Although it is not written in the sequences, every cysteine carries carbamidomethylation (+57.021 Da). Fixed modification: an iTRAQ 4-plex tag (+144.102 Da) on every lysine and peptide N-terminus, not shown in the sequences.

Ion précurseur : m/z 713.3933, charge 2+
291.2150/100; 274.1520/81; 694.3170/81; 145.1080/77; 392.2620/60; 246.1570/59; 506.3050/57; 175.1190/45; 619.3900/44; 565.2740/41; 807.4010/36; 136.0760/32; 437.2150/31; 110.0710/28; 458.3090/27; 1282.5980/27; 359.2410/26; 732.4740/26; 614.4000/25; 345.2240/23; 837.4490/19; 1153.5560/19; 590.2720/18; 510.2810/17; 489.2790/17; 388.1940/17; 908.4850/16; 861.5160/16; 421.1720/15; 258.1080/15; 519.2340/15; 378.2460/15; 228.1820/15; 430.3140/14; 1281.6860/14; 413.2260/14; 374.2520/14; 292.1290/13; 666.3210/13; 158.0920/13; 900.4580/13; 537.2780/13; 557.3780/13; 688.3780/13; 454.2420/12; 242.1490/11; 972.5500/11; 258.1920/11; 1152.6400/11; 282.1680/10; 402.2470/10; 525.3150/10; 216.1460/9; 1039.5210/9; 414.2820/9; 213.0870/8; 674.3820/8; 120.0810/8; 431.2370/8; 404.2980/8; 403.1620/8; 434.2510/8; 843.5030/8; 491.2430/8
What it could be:
#1 EYQELLNTK [99%]
Modified residues: only the fixed ones
Theoretical neutral mass: 1424.7755 Da
Cleavages seen: 8 of 8
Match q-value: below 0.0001
Protein's organism: Mus musculus
Observed mass: 1424.772 Da
Explained peaks: y1 at 291.2150; y2 at 392.2620; y3 at 506.3050; y4 at 619.3900; y5 at 732.4740; y6 at 861.5160; y8 at 1152.6400; b1 at 274.1520; b2 at 437.2150; b3 at 565.2740; b4 at 694.3170; b5 at 807.4010; y2-H2O at 374.2520; y3-NH3 at 489.2790; y6-H2O at 843.5030; y7-NH3 at 972.5500; a1 at 246.1570; a3 at 537.2780; a4 at 666.3210; QE internal at 258.1080; YQ internal at 292.1290; YQE-H2O internal at 403.1620; YQE internal at 421.1720; Imm-Y at 136.0760; tag ion at 145.1080

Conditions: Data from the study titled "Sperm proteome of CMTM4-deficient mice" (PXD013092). Sample origin: Mus musculus. Experimental condition: material: sperm; itraq mix: Cmtm4 knockout and wild type. For digestion, trypsin was used. Mass spectrometer: Q Exactive.